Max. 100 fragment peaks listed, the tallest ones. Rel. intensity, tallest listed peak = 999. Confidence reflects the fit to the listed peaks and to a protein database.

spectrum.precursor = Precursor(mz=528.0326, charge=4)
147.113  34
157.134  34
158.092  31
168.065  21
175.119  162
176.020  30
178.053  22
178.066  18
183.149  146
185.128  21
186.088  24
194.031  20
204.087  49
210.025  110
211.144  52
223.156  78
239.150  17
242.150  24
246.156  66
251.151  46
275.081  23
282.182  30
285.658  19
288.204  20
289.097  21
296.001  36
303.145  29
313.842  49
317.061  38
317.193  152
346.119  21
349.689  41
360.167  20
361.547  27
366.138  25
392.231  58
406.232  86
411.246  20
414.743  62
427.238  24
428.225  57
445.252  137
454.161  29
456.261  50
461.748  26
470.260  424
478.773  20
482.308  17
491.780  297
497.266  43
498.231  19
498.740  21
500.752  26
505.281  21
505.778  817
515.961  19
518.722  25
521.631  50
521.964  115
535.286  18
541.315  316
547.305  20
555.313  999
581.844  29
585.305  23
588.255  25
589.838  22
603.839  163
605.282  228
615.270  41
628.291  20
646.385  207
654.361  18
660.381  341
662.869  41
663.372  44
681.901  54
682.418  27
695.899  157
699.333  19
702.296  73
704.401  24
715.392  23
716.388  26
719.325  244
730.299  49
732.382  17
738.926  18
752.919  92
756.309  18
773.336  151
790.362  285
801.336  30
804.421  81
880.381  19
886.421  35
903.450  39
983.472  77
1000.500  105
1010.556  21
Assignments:
  175.119 y1 +R
  246.156 y2 +A
  317.193 y3 +A
  445.252 y4 +Q
  605.282 y5 +C[+57.0215]
  303.145 y5(2+)
  719.325 y6 +N
  360.167 y6(2+)
  790.362 y7 +A
  903.450 y8 +I
  1000.500 y9 +P
  500.752 y9(2+)
  285.658 b4(2+)
  349.689 b5(2+) +Q
  406.232 b6(2+) +I
  470.260 b7(2+) +Q
  313.842 b7(3+)
  1010.556 b8 +A
  505.778 b8(2+)
  555.313 b9(2+) +V
  603.839 b10(2+) +P
  660.381 b11(2+) +I
  695.899 b12(2+) +A
  752.919 b13(2+) +N
  158.092 y1-NH3
  427.238 y4-H2O
  428.225 y4-NH3
  588.255 y5-NH3
  702.296 y6-NH3
  773.336 y7-NH3
  886.421 y8-NH3
  983.472 y9-NH3
  461.748 b7-NH3(2+)
  497.266 b8-NH3(2+)
  157.134 internal IA-CO
  183.149 internal PI-CO
  185.128 internal IA
  186.088 internal AN
  211.144 internal PI
  242.150 internal QI
  275.081 internal NC[+57.0215]
  282.182 internal PIA
  289.097 internal C[+57.0215]Q
  346.119 internal ANC[+57.0215]
Possible identities:
* RRQEQIQAVPIANC[+57.0215]QAAR - 0.99
Mods: carbamidomethylation on C14
Elemental formula: C86H149N33O27S
Theoretical neutral mass: 2108.1021 Da
Explained intensity: 68%
Backbone bonds with an ion: 14 of 17
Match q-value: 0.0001
Protein: Plectin (Plec, Q9QXS1)
Residues: 1373-1390
Observed mass: 2108.101 Da

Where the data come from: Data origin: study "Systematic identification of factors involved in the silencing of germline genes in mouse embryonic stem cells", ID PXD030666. Material from Mus musculus was analysed. Experimental condition: material: embryonic stem cells; genotype: Usp7 knockout; treatment: anti-USP7 immunoprecipitation; extract: USP7 immunoprecipitate. Digested with trypsin. These spectra were measured on Q Exactive Plus.